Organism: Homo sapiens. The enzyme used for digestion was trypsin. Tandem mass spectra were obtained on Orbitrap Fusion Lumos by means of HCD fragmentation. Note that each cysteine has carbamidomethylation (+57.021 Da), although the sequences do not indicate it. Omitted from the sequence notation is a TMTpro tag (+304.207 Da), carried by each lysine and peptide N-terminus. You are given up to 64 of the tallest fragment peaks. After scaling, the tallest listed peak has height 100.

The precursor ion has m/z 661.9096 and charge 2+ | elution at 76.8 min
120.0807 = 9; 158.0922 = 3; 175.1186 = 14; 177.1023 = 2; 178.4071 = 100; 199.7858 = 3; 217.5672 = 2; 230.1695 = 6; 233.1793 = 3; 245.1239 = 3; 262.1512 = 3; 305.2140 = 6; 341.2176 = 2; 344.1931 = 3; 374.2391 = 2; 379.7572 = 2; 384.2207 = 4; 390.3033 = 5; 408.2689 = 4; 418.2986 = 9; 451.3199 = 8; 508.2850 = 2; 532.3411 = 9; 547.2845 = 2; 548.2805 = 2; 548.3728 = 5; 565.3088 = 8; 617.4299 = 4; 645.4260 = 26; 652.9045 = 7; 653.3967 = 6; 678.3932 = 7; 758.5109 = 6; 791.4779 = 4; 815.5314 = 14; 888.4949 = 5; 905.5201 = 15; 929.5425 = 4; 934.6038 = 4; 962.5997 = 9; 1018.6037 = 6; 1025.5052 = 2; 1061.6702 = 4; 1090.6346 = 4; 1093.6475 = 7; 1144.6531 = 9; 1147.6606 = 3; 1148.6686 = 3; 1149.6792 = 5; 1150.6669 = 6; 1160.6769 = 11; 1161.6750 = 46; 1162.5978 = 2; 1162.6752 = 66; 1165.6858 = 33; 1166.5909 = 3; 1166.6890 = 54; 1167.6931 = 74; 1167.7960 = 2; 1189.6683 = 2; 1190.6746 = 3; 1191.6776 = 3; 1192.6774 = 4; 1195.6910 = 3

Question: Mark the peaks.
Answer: y1 175.1186; y2 262.1512; y4 508.2850; y5 565.3088; y6 678.3932; y7 791.4779; y8 905.5201; b1 418.2986; b2 532.3411; b3 645.4260; b4 758.5109; b5 815.5314; b6 962.5997; b7 1061.6702; y1-NH3 158.0922; y2-NH3 245.1239; y3-NH3 344.1931; y5-NH3 548.2805; y8-NH3 888.4949; a1 390.3033; a3 617.4299; a6 934.6038; precursor-H2O++ 652.9045; precursor-NH3++ 653.3967; int(NLI) 341.2176; imm. F 120.0807; cleaved tag 305.2140

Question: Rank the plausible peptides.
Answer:
  LNLIGFVSR, probability 99%